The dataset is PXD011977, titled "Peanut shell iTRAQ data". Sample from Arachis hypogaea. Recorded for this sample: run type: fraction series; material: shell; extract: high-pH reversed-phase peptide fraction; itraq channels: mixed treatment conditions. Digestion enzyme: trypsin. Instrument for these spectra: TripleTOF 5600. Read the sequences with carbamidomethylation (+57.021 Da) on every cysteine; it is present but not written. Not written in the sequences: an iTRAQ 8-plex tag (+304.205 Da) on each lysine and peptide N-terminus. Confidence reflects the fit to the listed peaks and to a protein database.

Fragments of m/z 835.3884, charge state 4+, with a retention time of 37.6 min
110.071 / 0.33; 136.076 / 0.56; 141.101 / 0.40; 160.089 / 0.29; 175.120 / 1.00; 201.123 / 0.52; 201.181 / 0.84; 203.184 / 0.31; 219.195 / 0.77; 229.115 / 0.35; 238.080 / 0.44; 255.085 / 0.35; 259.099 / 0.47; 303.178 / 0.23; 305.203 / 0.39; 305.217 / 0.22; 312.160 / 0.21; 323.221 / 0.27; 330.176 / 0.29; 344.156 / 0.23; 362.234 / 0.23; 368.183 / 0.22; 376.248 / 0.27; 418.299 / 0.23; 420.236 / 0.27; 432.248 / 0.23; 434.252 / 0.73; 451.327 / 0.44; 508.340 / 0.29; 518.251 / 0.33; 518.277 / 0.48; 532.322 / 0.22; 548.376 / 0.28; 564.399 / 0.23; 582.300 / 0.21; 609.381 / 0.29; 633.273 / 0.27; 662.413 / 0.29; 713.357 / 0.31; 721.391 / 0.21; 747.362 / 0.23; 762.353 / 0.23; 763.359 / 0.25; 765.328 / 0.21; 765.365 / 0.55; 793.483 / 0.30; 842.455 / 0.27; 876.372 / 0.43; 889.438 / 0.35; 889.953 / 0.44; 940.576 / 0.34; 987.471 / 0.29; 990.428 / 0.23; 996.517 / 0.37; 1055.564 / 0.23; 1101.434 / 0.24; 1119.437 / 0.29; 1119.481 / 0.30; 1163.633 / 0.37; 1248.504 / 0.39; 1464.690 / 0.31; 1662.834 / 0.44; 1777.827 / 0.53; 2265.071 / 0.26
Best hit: ESEDVESLRDVVDLTVEENNEDSQQR, 99%
Modifications: only the fixed ones
Formula: C128[13C]7H220N39[15N]O58
Calculated mass: 3337.5700 Da
Precursor error: -13.6 ppm
Protein match: Nuclear matrix constituent protein 1-like protein (Ahy_A04g017346, A0A445DAS1)
Protein's organism: Arachis hypogaea
Measured neutral mass: 3337.524 Da
Order not shown by the fragments: S2-D4, V5-D10, L14-T15, N20-D22, S23-Q24
Assigned peaks: 175.120 is y1, 303.178 is y2, 518.277 is y4, 876.372 is y7, 990.428 is y8, 1119.481 is y9, 1248.504 is y10, 434.252 is b1, 765.365 is b4, 1464.690 is b10, 1662.834 is b12, 889.438 is b13^2+, 996.517 is b15^2+, 1101.434 is y9-H2O, 344.156 is int(SQQ)